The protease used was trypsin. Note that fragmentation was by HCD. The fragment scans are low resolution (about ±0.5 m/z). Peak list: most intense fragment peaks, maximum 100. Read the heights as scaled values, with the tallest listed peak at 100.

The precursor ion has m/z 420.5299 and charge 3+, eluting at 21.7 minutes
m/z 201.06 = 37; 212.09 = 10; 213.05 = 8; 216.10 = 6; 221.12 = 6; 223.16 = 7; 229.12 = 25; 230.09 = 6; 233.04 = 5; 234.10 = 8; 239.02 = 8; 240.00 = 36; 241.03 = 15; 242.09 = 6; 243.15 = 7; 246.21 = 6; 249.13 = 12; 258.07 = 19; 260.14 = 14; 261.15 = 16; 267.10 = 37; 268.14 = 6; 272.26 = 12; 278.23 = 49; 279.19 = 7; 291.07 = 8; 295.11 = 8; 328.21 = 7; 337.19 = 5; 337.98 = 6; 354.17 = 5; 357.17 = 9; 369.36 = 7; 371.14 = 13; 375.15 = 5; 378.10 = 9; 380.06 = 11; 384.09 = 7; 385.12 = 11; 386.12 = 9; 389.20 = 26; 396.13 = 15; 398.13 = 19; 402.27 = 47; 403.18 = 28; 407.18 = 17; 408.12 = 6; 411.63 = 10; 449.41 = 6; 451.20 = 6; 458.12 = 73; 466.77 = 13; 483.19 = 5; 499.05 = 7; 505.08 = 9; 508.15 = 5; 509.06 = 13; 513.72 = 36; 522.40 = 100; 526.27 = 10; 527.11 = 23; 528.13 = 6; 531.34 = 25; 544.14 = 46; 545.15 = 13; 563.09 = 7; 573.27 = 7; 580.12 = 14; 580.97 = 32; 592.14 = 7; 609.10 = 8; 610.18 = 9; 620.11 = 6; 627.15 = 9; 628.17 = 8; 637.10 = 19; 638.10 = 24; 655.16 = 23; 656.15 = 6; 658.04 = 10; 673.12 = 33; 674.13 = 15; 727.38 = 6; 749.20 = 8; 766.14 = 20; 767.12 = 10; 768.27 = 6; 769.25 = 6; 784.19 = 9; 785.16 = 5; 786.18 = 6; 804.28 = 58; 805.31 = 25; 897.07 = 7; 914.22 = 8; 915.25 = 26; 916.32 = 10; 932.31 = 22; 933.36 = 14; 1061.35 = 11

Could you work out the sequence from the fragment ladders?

The precursor ion at m/z 420.5299 carries charge 3+, so its neutral mass is 1258.568 Da.

With water plus a proton (19.018) as the starting point, the y ladder from the C-terminus reads:
y2 278.23: +259.21 = a gap (could be C(+57.02) + V, or K/Q + M, in either order)
y3 407.18: +128.95 = E
y4 544.14: +136.96 = H
y5 673.12: +128.98 = E
y6 804.28: +131.16 = M
y7 932.31: +128.03 = K/Q
y8 1061.35: +129.04 = E
Delta (MH+ - last y): 198.23 = a gap (could be P + T, or V + V, in either order)

Result: {198.23}E(K/Q)MEHE{259.21}, incomplete where a mass is shown.

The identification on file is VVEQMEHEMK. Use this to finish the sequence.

Gap 198.23 -> VV (198.137)
Gap 259.21 -> MK (259.135)
Its calculated mass is 1258.569 Da, and the precursor gives 1258.568.

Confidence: high
Peak assignments: {"y2": 278.23, "y5++": 337.19, "y3": 407.18, "y3 13C": 408.12, "y7++": 466.77, "y4-NH3": 527.11, "y4-NH3 13C": 528.13, "y8++": 531.34, "y4": 544.14, "y4 13C": 545.15, "y9++": 580.97, "y5": 673.12, "y5 13C": 674.13, "y6": 804.28, "y6 13C": 805.31, "y7": 932.31, "y7 13C": 933.36, "y8": 1061.35}